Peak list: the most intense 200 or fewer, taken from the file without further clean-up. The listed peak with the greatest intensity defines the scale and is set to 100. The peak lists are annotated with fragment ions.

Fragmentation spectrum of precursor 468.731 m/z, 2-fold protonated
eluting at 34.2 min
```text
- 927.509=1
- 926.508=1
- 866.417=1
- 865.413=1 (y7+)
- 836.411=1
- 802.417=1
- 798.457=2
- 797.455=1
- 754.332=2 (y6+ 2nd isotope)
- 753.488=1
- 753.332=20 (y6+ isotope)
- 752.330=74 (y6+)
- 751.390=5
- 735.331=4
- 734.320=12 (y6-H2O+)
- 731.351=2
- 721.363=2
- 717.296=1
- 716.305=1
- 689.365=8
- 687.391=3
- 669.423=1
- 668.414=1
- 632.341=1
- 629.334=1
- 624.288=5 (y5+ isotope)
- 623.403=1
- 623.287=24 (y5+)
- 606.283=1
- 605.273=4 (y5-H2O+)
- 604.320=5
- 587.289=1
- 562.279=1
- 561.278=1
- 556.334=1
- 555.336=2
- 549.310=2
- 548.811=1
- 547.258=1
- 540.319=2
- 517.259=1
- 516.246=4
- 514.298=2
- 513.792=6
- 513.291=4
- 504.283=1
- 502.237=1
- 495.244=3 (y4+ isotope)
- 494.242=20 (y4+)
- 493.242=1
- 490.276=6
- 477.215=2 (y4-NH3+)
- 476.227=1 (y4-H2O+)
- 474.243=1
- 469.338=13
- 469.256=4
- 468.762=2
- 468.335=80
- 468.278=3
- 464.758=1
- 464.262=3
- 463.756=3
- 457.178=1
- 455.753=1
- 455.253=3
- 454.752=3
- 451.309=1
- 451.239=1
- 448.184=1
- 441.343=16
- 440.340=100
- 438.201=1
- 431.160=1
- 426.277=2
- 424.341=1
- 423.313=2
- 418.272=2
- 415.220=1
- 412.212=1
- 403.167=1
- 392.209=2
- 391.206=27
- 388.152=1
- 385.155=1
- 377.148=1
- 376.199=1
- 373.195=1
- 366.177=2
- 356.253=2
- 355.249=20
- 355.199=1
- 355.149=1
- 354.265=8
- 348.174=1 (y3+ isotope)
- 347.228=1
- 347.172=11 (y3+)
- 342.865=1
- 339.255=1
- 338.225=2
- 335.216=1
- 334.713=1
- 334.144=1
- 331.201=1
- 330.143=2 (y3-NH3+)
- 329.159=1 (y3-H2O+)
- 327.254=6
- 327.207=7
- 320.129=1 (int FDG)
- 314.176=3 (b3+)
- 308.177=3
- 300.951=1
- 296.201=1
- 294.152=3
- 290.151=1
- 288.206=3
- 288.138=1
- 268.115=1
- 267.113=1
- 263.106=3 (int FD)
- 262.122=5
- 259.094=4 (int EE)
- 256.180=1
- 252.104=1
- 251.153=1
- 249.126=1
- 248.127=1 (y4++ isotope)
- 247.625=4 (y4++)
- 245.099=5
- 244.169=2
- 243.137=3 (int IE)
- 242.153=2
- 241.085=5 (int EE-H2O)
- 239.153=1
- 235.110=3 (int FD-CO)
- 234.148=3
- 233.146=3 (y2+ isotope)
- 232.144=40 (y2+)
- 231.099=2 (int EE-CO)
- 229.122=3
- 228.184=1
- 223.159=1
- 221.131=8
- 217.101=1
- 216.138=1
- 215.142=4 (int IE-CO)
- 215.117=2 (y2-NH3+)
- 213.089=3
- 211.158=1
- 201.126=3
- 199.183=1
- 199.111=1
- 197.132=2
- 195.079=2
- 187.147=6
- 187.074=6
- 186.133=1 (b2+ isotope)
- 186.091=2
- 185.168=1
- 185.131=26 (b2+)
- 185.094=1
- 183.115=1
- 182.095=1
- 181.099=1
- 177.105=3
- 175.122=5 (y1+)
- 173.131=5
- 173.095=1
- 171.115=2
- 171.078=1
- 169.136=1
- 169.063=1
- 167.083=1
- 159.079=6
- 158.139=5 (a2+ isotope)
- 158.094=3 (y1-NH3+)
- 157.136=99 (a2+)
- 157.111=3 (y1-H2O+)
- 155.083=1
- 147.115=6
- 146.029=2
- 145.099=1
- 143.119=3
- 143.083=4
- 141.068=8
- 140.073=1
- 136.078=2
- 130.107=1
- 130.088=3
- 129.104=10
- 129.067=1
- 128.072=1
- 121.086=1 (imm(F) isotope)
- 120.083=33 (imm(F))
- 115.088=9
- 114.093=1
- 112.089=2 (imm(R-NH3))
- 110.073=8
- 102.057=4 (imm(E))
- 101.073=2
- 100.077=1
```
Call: AIEEFDGR
ID confidence: secure
Chemical formula: C40H61N11O15; Monoisotopic mass: 935.4349 Da; Explained intensity: 43%; Cleavages seen: 7 of 7; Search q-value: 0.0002; Protein's organism: Carnobacterium divergens; Neutral mass: 935.447 Da; Stretches of unproven order: none
Likely co-fragmented peptide: ADFNVPM[Oxidation]K, charge 2, m/z 469.23; its peaks: y1+ 147.12, b2+ 187.07, y2+ 294.15, b3+ 334.14, y3+ 391.21, y4+ 490.28, b5+ 547.26, y5+ 604.32, y6+ 751.39, y7+ 866.42

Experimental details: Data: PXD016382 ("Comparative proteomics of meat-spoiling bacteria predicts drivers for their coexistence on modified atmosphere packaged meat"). Conditions of this sample: material: bacterial cells; medium: meat simulation medium; time: exponential growth phase. Protein digestion was performed with trypsin. Setup: Q Exactive HF-X, HCD.